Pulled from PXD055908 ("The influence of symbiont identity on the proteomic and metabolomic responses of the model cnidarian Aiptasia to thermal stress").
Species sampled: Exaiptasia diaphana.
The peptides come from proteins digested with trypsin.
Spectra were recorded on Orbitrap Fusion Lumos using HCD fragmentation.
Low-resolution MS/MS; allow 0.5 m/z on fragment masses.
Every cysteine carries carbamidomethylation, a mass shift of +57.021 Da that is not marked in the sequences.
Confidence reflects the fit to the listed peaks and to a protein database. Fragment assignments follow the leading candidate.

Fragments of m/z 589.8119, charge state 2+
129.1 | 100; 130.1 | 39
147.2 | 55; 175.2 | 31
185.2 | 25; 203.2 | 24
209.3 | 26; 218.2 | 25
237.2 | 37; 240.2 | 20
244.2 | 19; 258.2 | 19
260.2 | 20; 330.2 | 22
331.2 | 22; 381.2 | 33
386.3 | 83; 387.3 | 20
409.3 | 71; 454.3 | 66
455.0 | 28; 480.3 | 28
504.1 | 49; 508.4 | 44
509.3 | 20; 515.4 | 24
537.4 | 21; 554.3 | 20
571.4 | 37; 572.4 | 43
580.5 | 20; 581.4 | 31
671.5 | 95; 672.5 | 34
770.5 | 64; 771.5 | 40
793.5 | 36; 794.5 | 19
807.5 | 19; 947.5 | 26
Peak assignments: {"147.2": "y1 +K", "218.2": "y2 +A", "386.3": "y4 +PA", "515.4": "y5 +E", "671.5": "y7 +GV", "770.5": "y8 +V", "454.3": "y9(2+) +H", "504.1": "y10(2+) +V", "409.3": "b4", "508.4": "b5 +V", "793.5": "b8 +GVE", "129.1": "y1-H2O", "244.2": "a3", "381.2": "a4", "480.3": "a5", "537.4": "a6", "387.3": "y4 isotope", "509.3": "b5 isotope", "672.5": "y7 isotope", "771.5": "y8 isotope", "794.5": "b8 isotope"}
Suggested sequence: GDVHVGVEPAAK
Certainty: 99%
Mods: none; Molecular formula: C51H83N15O17; Calculated mass: 1177.6091 Da; Error: +0.1 ppm; Share of listed intensity explained: 65%; Bonds covered: 8 of 11; Observed mass: 1177.609 Da; Order not fixed by the main ion series: G1-D2, G6-V7, P9-A10